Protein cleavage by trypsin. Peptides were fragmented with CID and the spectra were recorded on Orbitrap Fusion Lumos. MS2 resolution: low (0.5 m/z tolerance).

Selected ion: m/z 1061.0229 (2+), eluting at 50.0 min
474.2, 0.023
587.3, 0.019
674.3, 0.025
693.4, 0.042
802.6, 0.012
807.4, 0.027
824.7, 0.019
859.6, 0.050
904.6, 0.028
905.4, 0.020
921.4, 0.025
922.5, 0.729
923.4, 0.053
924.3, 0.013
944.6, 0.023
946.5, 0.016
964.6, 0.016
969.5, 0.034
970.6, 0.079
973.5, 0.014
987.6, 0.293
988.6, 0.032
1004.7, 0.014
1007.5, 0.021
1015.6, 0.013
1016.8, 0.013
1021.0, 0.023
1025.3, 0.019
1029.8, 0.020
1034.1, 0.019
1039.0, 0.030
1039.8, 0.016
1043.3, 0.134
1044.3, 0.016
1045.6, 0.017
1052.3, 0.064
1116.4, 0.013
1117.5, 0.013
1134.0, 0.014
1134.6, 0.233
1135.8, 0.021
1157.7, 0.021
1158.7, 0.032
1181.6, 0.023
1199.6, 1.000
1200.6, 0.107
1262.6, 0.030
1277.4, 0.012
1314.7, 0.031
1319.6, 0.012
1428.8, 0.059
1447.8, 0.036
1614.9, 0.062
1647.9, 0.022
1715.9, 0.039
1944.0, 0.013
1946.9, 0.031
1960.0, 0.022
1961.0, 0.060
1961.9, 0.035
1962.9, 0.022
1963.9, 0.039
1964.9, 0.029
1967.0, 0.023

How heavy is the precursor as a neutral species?
The expression (m/z − 1.00728) × 2 evaluates to 2120.031 Da.

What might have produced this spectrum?
(tmtpro)-TTGENDPDQGQSIGLER (prob. 0.99)

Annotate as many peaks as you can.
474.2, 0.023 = unknown
587.3, 0.019 = unknown
674.3, 0.025 = y(6)
693.4, 0.042 = b(4)
802.6, 0.012 = y(7)
807.4, 0.027 = b(5)
824.7, 0.019 = unknown
859.6, 0.050 = y(8)
904.6, 0.028 = b(6)-H2O
905.4, 0.020 = unknown
921.4, 0.025 = unknown
922.5, 0.729 = b(6)
923.4, 0.053 = b(6) 13C
924.3, 0.013 = unknown
944.6, 0.023 = unknown
946.5, 0.016 = unknown
964.6, 0.016 = unknown
969.5, 0.034 = unknown
970.6, 0.079 = y(9)-NH3
973.5, 0.014 = unknown
987.6, 0.293 = y(9)
988.6, 0.032 = y(9) 13C
1004.7, 0.014 = unknown
1007.5, 0.021 = unknown
1015.6, 0.013 = unknown
1016.8, 0.013 = unknown
1021.0, 0.023 = unknown
1025.3, 0.019 = unknown
1029.8, 0.020 = unknown
1034.1, 0.019 = unknown
1039.0, 0.030 = unknown
1039.8, 0.016 = unknown
1043.3, 0.134 = unknown
1044.3, 0.016 = unknown
1045.6, 0.017 = unknown
1052.3, 0.064 = precursor-H2O 2+
1116.4, 0.013 = unknown
1117.5, 0.013 = unknown
1134.0, 0.014 = unknown
1134.6, 0.233 = b(8)
1135.8, 0.021 = b(8) 13C
1157.7, 0.021 = unknown
1158.7, 0.032 = unknown
1181.6, 0.023 = y(11)-H2O
1199.6, 1.000 = y(11)
1200.6, 0.107 = y(11) 13C
1262.6, 0.030 = b(9)
1277.4, 0.012 = unknown
1314.7, 0.031 = y(12)
1319.6, 0.012 = unknown
1428.8, 0.059 = y(13)
1447.8, 0.036 = b(11)
1614.9, 0.062 = y(15)
1647.9, 0.022 = b(13)
1715.9, 0.039 = y(16)
1944.0, 0.013 = unknown
1946.9, 0.031 = b(16)
1960.0, 0.022 = unknown
1961.0, 0.060 = unknown
1961.9, 0.035 = unknown
1962.9, 0.022 = unknown
1963.9, 0.039 = unknown
1964.9, 0.029 = unknown
1967.0, 0.023 = unknown